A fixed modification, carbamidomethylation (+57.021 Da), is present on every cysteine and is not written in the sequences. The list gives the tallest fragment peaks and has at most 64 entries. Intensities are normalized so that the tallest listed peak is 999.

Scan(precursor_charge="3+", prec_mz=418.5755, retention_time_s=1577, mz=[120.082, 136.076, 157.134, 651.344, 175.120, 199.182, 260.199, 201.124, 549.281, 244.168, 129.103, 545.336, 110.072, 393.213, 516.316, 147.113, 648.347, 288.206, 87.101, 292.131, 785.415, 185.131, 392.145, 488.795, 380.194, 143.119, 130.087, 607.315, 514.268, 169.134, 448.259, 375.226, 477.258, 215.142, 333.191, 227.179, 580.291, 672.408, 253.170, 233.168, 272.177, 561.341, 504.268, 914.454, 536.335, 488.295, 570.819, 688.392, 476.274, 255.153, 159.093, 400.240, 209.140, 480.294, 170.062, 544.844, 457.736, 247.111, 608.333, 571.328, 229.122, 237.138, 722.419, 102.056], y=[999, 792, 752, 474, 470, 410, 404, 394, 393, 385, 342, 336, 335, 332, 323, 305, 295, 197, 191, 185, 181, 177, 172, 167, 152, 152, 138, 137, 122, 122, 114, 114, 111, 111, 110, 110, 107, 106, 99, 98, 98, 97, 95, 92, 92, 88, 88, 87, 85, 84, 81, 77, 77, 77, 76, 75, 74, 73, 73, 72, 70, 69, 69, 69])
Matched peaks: {"y1 +R": 175.12, "y4 +STW": 549.28, "y5 +V": 648.35, "y6 +H": 785.42, "y6^2+": 393.21, "y7 +E": 914.45, "y7^2+": 457.74, "y8^2+ +L": 514.27, "y9^2+ +I": 570.82, "b2 +II": 227.18, "a2": 199.18, "int. LEH": 380.19, "E immonium": 102.06, "H immonium": 110.07, "W immonium": 159.09}
Match: IILEHVSTWR
ID confidence: firm
Mods: none; Precursor error: +9.4 ppm; Explained intensity: 25%; Bonds covered: 7 of 9; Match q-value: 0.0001

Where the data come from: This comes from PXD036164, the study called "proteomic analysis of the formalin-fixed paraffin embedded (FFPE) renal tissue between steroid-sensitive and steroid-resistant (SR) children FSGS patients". The sample was prepared from Homo sapiens. FFPE sections deparaffinized (xylene, ethanol series), lysed/reduced/alkylated at 99°C, trypsin digested, C18 desalted; EASY-nLC 1200 C18 75 min gradient on Q Exactive HF-X, DDA, HCD. Conditions of this sample: material: kidney biopsy, formalin-fixed paraffin-embedded; clinical group: focal segmental glomerulosclerosis (children). Digestion of the proteins employed trypsin. Peptides were fragmented with HCD.